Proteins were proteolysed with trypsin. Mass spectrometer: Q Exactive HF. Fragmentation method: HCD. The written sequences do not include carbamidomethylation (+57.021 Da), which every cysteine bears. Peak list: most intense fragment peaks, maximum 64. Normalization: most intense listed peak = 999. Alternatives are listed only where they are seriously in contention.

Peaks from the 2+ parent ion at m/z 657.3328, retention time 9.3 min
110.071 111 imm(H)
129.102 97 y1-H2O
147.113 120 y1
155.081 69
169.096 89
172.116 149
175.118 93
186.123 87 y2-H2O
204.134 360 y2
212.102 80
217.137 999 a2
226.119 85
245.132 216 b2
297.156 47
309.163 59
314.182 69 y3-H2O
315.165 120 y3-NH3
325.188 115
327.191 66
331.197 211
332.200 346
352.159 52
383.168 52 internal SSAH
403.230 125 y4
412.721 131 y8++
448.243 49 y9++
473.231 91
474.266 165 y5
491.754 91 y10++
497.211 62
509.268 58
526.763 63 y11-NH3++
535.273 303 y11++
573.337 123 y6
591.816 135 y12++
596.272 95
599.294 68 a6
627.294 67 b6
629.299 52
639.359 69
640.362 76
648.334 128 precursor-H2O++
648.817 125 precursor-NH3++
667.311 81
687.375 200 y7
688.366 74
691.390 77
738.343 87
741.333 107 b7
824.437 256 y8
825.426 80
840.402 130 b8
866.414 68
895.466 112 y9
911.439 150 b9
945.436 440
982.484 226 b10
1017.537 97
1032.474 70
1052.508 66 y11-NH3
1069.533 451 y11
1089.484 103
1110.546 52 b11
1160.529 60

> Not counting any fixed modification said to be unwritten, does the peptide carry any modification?
No.

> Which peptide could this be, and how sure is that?
MISSAHNVAAQGK (0.99)

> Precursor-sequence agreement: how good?
That is an error of -3.6 ppm, since the calculated m/z is 657.3352.

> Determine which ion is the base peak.
Assignment for m/z 217.137: a2, i.e. the first 2 residues (MI), charge 1+, minus CO.